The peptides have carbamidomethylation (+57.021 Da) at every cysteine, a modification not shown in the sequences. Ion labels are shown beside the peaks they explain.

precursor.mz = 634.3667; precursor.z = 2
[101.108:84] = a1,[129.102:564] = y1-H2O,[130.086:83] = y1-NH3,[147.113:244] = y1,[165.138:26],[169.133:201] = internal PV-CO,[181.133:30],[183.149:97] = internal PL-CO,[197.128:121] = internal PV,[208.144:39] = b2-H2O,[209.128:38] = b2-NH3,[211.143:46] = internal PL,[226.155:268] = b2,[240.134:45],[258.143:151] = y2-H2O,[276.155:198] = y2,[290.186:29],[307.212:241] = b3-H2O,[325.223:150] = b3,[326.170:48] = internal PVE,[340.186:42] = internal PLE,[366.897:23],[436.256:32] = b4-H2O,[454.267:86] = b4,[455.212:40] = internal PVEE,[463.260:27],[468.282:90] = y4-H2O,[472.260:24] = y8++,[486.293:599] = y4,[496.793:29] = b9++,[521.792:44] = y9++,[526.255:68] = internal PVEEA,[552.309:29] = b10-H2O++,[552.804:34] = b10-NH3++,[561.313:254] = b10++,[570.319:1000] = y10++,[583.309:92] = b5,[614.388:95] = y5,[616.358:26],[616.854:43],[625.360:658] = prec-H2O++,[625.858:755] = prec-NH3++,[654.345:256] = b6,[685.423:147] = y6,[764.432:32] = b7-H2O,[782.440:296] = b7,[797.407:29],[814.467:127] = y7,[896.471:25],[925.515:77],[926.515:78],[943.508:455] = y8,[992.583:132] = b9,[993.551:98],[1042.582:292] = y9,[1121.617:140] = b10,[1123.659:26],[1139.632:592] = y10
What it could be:
- KPVEEAKPLEK (confident)
Modified residues: none; Molecular formula: C57H98N14O18; Precursor error: +0.4 ppm; Bond coverage: 9 of 10; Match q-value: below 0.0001; Protein: Uncharacterized protein (A0A7M7IMA8); Residues: 226-236; Protein's organism: Nasonia vitripennis; Order not fixed by the main ion series: P8-L9

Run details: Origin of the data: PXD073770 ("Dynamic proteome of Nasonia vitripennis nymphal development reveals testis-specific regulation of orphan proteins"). Biological source: Nasonia vitripennis. The sample was digested using trypsin. The peptides were measured on Q Exactive HF.